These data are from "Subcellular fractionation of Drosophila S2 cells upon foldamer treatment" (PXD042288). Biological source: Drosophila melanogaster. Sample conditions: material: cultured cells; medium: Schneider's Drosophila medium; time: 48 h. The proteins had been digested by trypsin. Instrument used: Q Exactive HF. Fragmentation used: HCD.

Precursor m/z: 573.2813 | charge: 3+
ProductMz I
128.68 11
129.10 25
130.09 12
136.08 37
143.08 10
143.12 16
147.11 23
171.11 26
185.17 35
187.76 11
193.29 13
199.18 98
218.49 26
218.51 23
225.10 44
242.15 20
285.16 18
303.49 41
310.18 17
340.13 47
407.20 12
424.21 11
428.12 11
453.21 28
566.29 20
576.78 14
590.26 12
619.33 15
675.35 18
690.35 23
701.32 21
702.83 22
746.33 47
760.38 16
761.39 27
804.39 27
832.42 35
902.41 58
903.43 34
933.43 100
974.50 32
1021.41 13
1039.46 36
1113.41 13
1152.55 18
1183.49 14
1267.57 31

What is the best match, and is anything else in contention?
1) LISHDIHSNNYNYK (99%)

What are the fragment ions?
129.10  y_1-H2O
130.09  y_1-NH3
136.08  immonium Y
147.11  y_1
199.18  a_2
310.18  y_2
340.13  int SHD
407.20  y_3-NH3
424.21  y_3
453.21  int ISHD
566.29  b_5
576.78  y_9^2
701.32  y_5
702.83  y_11^2
746.33  y_12^2
902.41  y_7
1039.46  y_8
1152.55  y_9
1267.57  y_10

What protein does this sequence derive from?
60S ribosomal export protein NMD3 (Nmd3, Q9UB80), residues 235 to 248.

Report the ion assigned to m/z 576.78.
It is y_9^2 at m/z 576.78: the last 9 residues (IHSNNYNYK), charge 2+.

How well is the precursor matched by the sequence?
Calculation gives m/z 573.2813, hence an error of +0.1 ppm.